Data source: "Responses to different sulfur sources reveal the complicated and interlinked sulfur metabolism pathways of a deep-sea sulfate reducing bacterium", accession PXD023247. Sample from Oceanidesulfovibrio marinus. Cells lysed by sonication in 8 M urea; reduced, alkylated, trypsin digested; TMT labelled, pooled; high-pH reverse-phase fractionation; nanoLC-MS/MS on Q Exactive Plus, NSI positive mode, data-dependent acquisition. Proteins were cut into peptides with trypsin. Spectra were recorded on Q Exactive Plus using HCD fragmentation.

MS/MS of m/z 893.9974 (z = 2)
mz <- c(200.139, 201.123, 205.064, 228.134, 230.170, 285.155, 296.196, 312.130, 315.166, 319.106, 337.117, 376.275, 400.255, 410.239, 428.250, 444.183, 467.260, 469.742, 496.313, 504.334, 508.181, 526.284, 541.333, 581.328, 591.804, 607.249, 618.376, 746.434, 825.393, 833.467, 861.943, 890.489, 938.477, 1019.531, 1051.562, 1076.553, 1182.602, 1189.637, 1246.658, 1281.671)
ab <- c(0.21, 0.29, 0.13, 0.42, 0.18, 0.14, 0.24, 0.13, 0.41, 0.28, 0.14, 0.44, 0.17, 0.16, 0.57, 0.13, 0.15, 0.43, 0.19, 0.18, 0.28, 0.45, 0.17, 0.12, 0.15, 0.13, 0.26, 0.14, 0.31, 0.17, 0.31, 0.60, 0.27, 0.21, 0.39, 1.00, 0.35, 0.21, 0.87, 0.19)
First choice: ISLNIGLGEGSQNQK(+229.16)
Certainty: 99%
Modified residues: a TMT 6/10/11-plex tag on K15
Formula: C73[13C]4H132N21[15N]O26
Theoretical neutral mass: 1785.9788 Da
Mass error: +0.8 ppm
Share of listed intensity explained: 62%
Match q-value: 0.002
Observed mass: 1785.980 Da
Residues whose order the peaks leave open: I1-S2, L3-N4
Matched peaks: 1076.553 -> y8, 1246.658 -> y10, 890.489 -> y6, 428.250 -> b4, 376.275 -> y1, 228.134 -> int(LN), 315.166 -> int(SLN), 201.123 -> b2, 618.376 -> y3, 296.196 -> b3-18, 1189.637 -> y9, 200.139 -> int(LN-28), 1019.531 -> y7, 230.170 -> tag ion, 504.334 -> y2, 833.467 -> y5, 541.333 -> b5, 400.255 -> a4, 410.239 -> b4-18, 746.434 -> y4, 285.155 -> int(NIG), 581.328 -> b6-17